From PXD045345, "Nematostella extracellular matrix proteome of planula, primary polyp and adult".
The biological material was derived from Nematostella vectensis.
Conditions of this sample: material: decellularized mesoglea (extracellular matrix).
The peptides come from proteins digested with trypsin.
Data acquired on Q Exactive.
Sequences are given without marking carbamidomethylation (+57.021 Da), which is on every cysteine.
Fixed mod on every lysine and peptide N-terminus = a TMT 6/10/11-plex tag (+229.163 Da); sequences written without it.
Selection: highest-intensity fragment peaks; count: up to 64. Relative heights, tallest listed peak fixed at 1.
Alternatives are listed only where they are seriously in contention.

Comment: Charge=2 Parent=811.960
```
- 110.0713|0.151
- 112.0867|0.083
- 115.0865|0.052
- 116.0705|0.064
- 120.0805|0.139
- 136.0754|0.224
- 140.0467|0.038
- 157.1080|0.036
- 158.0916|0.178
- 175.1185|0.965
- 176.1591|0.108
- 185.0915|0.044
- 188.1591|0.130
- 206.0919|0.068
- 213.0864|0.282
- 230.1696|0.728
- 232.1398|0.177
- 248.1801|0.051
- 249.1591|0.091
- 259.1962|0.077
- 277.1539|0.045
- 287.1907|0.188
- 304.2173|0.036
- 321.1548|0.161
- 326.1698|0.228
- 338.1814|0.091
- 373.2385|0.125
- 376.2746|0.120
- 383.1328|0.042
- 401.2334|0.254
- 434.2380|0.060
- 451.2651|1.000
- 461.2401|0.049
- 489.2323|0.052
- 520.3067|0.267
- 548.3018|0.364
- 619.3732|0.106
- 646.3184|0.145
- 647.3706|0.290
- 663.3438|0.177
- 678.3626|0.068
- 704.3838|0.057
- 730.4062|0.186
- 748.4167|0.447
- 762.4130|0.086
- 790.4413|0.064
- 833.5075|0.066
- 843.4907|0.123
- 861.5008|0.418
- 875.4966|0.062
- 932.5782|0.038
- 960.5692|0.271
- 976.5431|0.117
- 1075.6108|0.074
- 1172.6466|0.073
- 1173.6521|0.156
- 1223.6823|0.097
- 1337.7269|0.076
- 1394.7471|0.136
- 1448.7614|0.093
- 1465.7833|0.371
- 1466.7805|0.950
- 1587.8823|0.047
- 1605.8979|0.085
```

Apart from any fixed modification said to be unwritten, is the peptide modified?
The answer is no.

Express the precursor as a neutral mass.
1621.905 Da, from (m/z − 1.00728) × 2.

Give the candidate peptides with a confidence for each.
GNFVTLVPDLYR
P(correct): 99%

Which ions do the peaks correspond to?
m/z 112.0867: immonium R-NH3
m/z 120.0805: immonium F
m/z 136.0754: immonium Y
m/z 157.1080: y_1-H2O
m/z 158.0916: y_1-NH3
m/z 175.1185: y_1
m/z 185.0915: int(PD-CO)
m/z 213.0864: int(PD)
m/z 230.1696: whole tag
m/z 249.1591: int(LY-CO)
m/z 259.1962: a_1
m/z 277.1539: int(LY)
m/z 287.1907: b_1
m/z 321.1548: y_2-NH3
m/z 326.1698: int(PDL)
m/z 338.1814: y_2
m/z 373.2385: a_2
m/z 401.2334: b_2
m/z 434.2380: y_3-NH3
m/z 451.2651: y_3
m/z 489.2323: int(PDLY)
m/z 520.3067: a_3
m/z 548.3018: b_3
m/z 619.3732: a_4
m/z 646.3184: y_5-NH3
m/z 647.3706: b_4
m/z 663.3438: y_5
m/z 730.4062: b_5-H2O
m/z 748.4167: b_5
m/z 762.4130: y_6
m/z 833.5075: a_6
m/z 843.4907: b_6-H2O
m/z 861.5008: b_6
m/z 875.4966: y_7
m/z 932.5782: a_7
m/z 960.5692: b_7
m/z 976.5431: y_8
m/z 1075.6108: y_9
m/z 1172.6466: b_9